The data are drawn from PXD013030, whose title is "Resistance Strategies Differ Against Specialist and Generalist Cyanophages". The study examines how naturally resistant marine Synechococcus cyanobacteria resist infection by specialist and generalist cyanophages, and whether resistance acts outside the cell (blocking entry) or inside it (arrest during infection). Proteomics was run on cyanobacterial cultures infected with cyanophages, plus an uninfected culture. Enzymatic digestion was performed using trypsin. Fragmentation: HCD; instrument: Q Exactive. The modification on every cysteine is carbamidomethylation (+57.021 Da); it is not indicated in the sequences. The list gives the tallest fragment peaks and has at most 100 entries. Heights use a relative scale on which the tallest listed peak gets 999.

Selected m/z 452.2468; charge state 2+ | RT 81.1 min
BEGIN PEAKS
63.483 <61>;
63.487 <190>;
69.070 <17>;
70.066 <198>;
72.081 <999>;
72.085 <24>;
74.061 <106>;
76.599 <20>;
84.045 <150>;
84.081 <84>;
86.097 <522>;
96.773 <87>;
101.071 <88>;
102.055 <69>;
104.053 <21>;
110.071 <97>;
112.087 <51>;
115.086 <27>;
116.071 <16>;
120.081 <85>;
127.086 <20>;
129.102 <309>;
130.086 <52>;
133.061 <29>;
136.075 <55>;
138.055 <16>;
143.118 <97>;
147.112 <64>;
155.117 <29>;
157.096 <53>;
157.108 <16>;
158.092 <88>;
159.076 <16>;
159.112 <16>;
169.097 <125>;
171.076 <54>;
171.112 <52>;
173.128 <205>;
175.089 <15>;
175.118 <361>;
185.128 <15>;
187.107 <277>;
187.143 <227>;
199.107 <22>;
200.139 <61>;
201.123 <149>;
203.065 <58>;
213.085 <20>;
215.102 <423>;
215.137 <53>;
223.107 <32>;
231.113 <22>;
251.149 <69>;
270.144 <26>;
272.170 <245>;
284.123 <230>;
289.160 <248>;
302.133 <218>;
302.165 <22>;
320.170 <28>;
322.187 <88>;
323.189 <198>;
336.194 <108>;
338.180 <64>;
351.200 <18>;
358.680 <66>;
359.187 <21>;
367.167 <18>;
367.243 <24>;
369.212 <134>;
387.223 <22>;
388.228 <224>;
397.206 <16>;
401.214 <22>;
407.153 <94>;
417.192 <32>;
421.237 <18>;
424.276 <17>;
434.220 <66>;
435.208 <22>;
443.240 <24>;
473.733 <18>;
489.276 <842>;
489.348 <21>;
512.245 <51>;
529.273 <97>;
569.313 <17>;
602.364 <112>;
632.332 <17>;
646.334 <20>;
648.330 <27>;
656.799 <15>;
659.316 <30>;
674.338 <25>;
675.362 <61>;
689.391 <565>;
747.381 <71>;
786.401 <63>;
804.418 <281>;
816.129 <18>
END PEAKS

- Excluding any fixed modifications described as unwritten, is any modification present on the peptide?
  Modifications to report: none.

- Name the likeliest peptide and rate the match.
  VDSITVGGR
Posterior probability: 0.99
Other contenders: none in contention

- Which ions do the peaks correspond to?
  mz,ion
175.118,y1+
289.160,y3+
388.228,y4+
489.276,y5+
602.364,y6+
689.391,y7+
804.418,y8+
215.102,b2+
302.133,b3+
157.108,y1-H2O+
158.092,y1-NH3+
336.194,y7-H2O++
786.401,y8-H2O+
284.123,b3-H2O+
397.206,b4-H2O+
187.107,a2+
443.240,precursor-H2O++
129.102,VG-CO internal
157.096,VG internal
173.128,SI-CO internal
187.143,IT-CO internal
201.123,SI internal
203.065,DS internal
215.137,IT internal
72.081,imm V
74.061,imm T
86.097,imm L/I
112.087,imm R-NH3

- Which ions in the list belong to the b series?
  b2 and b3.

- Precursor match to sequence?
  Against the calculated m/z of 452.2483, the error is -3.4 ppm.